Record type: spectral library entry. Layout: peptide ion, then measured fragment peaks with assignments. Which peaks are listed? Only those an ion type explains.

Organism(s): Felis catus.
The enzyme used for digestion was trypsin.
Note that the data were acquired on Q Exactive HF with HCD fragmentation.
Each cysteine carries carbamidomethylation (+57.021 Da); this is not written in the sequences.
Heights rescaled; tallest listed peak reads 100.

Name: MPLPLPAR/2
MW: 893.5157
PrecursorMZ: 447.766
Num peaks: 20
70.066 42 Imm-P
86.097 26 Imm-L/I
104.053 49 Imm-M
169.097 3 int. PA
175.119 15 y1
183.149 44 int. PL-CO
201.106 15 a2
211.144 21 int. PL
229.101 13 b2
277.177 14 y5++
308.196 2 int. PLP
324.175 4 b3-H2O
326.183 19 y3-NH3
342.185 32 b3
343.210 23 y3
456.293 6 y4
536.319 3 y5-NH3
553.346 100 y5
666.430 15 y6
763.483 16 y7
Confidence in the match: 0.99

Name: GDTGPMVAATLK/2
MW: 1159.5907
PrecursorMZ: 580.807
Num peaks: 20
84.082 28 Imm-K-NH3
86.097 100 Imm-L/I
88.040 17 Imm-D
104.053 37 Imm-M
129.102 66 y1-H2O
130.087 46 y1-NH3
145.061 26 a2
147.113 86 y1
173.056 38 b2
256.093 43 b3-H2O
260.197 28 y2
313.114 33 b4-H2O
361.244 28 y3
415.745 67 y8++
432.285 30 y4
503.318 78 y5
602.390 87 y6
733.426 38 y7
830.479 62 y8
887.502 28 y9
Confidence in the match: 0.99

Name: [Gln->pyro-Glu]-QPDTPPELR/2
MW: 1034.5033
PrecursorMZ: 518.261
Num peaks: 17
74.061 13 Imm-T
84.045 12 a1
86.097 100 Imm-L/I
88.040 10 Imm-D
101.072 12 Imm-Q
102.055 12 Imm-E
175.119 22 y1
181.097 19 a2
209.092 31 b2
257.653 4 y4++
288.203 39 y2
306.179 23 y5++
324.118 4 b3
425.168 4 b4
514.299 26 y4
594.326 5 y5-NH3
611.351 52 y5
Confidence in the match: 0.99

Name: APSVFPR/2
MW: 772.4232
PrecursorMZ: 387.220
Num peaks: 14
70.066 100 Imm-P
72.082 50 Imm-V
112.087 6 Imm-R-NH3
141.102 30 a2
158.092 15 y1-NH3
169.097 14 b2
175.119 94 y1
255.145 14 y2-NH3
272.174 17 y2
351.701 16 y6++
402.214 5 y3-NH3
419.240 17 y3
518.308 16 y4
605.341 37 y5
Confidence in the match: 0.99

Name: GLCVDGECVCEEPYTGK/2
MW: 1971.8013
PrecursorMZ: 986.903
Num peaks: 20
136.076 7 Imm-Y
143.119 15 a2
147.113 14 y1
171.113 15 b2
204.135 22 y2
303.147 7 a3
305.182 40 y3
331.144 55 b3
362.170 9 int. PYT
375.133 24 int. CVD
419.122 14 int. CEE
468.242 12 y4
565.300 100 y5
676.326 14 y6-H2O
694.337 11 y6
983.419 19 y8
1082.479 7 y9
1242.508 15 y10
1428.582 14 y12
1543.608 14 y13
Confidence in the match: 0.99